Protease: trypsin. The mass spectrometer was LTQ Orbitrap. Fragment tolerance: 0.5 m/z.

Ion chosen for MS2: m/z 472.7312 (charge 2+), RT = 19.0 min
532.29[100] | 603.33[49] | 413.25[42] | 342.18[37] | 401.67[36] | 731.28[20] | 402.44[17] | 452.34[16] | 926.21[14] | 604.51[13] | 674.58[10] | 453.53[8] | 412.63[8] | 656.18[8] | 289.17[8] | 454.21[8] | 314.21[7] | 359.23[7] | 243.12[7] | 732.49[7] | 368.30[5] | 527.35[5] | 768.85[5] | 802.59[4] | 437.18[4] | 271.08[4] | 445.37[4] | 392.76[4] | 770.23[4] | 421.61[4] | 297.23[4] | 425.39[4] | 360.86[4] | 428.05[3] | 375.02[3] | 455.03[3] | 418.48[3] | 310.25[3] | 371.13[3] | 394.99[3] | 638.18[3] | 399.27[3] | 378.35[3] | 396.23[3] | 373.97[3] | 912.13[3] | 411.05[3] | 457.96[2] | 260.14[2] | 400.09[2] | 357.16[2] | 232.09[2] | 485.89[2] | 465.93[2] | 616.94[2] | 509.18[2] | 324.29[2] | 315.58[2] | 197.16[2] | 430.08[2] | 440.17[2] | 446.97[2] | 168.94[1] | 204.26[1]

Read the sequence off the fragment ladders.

The precursor has m/z 472.7312 and charge 2+, which gives a neutral mass of 943.448 Da.

The y series is read from the C-terminus and starts from water plus a proton (19.018):
y2 232.09: +213.07 = a gap that may be G + R, or N + V (this step gives no order)
y3 289.17: +57.08 = G
y? 532.29: +243.12 = a gap that may be D + K/Q, or E + N, or G + W, or R + S (this step gives no order)
y? 603.33: +71.04 = A
y? 731.28: +127.95 = a gap that may be K/Q, or A + G (this step gives no order)
Between the last y ion and the whole peptide (MH+): 213.18 = a gap that may be G + R, or N + V (this step gives no order)

b series, N-terminal end first, starting from the mass of a proton (1.007):
b? 271.08: +270.07 = a gap that may be N + R (this step gives no order)
b? 342.18: +71.10 = A
b? 413.25: +71.07 = A
b? 527.35: +114.10 = perhaps N, or G + G

Joining the ladders at b 271.08 and y 731.28: 56.90 = G
Joining the ladders at b 527.35 and y 289.17: 128.94 = E

What the steps support is {213.18}GAA{114.10}EG{213.07}; they leave the rest open.

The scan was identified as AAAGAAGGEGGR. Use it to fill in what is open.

213.18: AAA, 213.111 by calculation
114.10: GG, 114.043 by calculation
213.07: GR, 213.123 by calculation
Its calculated mass is 943.447 Da, and the precursor gives 943.448.

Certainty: almost certain, 99%
Fragment assignments: 532.29 is y6; 603.33 is y7; 413.25 is b6; 342.18 is b5; 401.67 is y10++; 731.28 is y9; 452.34 is b7-H2O; 604.51 is y7 isotope; 289.17 is y3; 314.21 is a5; 243.12 is a4; 527.35 is b8; 271.08 is b4; 232.09 is y2